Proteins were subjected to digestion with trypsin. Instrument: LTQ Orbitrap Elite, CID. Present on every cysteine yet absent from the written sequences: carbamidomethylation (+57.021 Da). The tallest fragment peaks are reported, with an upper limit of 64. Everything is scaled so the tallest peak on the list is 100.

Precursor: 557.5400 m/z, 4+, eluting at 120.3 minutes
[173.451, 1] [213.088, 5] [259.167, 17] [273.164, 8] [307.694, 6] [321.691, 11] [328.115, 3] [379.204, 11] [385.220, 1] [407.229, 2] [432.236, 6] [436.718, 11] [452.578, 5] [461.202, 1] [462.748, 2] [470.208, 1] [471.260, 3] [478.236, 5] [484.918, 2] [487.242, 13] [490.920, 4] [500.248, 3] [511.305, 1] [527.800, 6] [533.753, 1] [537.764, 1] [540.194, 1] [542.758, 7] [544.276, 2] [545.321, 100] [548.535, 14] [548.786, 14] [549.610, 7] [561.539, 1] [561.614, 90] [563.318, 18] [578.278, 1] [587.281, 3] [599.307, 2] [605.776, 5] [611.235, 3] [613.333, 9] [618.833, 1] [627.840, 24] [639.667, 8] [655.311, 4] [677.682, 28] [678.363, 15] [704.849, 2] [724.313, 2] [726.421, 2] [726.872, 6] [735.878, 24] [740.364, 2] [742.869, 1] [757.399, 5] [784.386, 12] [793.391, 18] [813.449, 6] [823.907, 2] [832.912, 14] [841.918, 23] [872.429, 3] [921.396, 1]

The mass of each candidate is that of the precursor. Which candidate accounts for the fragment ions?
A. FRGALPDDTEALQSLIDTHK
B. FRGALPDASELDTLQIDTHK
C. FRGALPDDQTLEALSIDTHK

Chosen: A (FRGALPDDTEALQSLIDTHK).

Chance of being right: 99%
Fragment matches: 213.088 [int PD]; 273.164 [b5^2]; 321.691 [b6^2]; 328.115 [int PDD]; 379.204 [b7^2]; 385.220 [y3]; 407.229 [y7^2]; 432.236 [b4]; 436.718 [b8^2]; 452.578 [y12^3]; 462.748 [y8-17^2]; 471.260 [y8^2]; 478.236 [b9-18^2]; 487.242 [b9^2]; 490.920 [y13^3]; 500.248 [y4]; 527.800 [y9^2]; 542.758 [b10-18^2]; 545.321 [b5]; 561.614 [y15^3]; 563.318 [y10^2]; 578.278 [b11-18^2]; 587.281 [b11^2]; 599.307 [y16^3]; 613.333 [y5]; 618.833 [y11-18^2]; 627.840 [y11^2]; 678.363 [y12^2]; 726.421 [y6]; 726.872 [y13-18^2]; 735.878 [y13^2]; 757.399 [b7]; 784.386 [y14-18^2]; 793.391 [y14^2]; 813.449 [y7]; 832.912 [y15-18^2]; 841.918 [y15^2]; 872.429 [b8]